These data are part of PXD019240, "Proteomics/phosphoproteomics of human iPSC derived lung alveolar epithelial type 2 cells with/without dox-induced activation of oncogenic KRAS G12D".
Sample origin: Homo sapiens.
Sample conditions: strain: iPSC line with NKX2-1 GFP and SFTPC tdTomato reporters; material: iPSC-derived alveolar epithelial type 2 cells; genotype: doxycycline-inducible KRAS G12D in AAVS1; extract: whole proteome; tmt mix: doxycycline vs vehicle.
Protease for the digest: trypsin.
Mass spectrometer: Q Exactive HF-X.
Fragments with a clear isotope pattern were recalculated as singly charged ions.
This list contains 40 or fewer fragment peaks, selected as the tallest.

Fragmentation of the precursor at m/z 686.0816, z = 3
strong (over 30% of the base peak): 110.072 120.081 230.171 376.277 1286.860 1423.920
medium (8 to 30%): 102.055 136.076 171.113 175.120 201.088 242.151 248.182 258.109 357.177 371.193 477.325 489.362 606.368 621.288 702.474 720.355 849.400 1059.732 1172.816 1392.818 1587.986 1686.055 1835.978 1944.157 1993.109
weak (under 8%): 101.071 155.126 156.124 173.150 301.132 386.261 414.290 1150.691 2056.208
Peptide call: IGAEVYHNLK[TMT6plex]NVIK[TMT6plex] (99%)
Modified residues: a TMT 6/10/11-plex tag on K10 and a TMT 6/10/11-plex tag on K14
Protein: Alpha-enolase (ENO1, P06733)
Location: 184-197
Neutral mass: 2055.223 Da
Residues whose order the peaks leave open: I1-G2, V5-Y6, N11-V12
What each peak is: {"y1": 376.277, "y2": 489.362, "y4": 702.474, "y5": 1059.732, "y6": 1172.816, "y7": 1286.860, "y8": 1423.920, "y10": 1686.055, "b2": 171.113, "b3": 242.151, "b4": 371.193, "int(AE)": 201.088, "int(GAE)": 258.109, "int(YH)": 301.132, "int(GAEV)": 357.177, "immonium E": 102.055, "immonium H": 110.072, "immonium Y": 136.076, "cleaved tag": 230.171}